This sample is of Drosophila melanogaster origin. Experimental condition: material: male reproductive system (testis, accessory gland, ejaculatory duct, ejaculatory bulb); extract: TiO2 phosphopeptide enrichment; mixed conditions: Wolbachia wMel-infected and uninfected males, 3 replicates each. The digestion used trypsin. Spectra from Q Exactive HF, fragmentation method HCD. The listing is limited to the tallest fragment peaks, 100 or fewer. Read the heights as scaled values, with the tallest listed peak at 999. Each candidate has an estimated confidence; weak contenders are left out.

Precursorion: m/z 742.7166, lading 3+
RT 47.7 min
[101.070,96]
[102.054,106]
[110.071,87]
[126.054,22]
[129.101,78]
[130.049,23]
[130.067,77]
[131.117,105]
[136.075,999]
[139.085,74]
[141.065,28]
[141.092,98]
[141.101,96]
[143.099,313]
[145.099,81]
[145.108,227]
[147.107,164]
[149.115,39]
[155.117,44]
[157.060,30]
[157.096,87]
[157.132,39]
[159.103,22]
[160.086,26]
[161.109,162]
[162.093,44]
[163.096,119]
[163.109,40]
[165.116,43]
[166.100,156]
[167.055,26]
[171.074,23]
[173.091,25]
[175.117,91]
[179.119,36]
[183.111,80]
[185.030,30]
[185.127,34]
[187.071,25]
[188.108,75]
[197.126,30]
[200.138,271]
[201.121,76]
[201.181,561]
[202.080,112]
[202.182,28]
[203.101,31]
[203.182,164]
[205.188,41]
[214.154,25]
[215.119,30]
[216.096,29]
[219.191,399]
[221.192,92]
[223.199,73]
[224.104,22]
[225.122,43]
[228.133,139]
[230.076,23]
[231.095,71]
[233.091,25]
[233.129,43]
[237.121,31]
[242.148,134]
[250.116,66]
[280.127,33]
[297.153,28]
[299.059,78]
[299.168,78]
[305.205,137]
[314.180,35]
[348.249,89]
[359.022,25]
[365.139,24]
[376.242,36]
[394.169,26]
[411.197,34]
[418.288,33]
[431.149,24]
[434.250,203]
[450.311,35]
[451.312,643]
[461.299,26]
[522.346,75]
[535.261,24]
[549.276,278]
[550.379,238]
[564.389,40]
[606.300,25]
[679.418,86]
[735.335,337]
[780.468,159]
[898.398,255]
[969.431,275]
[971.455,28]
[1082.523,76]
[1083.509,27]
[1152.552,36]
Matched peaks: 451.312 y1, 550.379 y2, 679.418 y3, 780.468 y4, 434.250 b1, 549.276 b2, 606.300 b3, 735.335 b4, 898.398 b5, 969.431 b6, 1082.523 b7, 365.139 internal SNY, 102.054 imm E, 136.075 imm Y
Likeliest peptide: (+304.21)-EN(+0.98)GEYALSNYTEVK(+304.21) (prob. 99%)
Modified residues: an iTRAQ 8-plex tag on the N-terminus, deamidation on N2 and an iTRAQ 8-plex tag on K14
Calculated mass: 2225.1313 Da
Error: -1.5 ppm
Matched intensity: 37%
Bond coverage: 11 of 13
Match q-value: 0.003
Stretches of unproven order: S8-Y10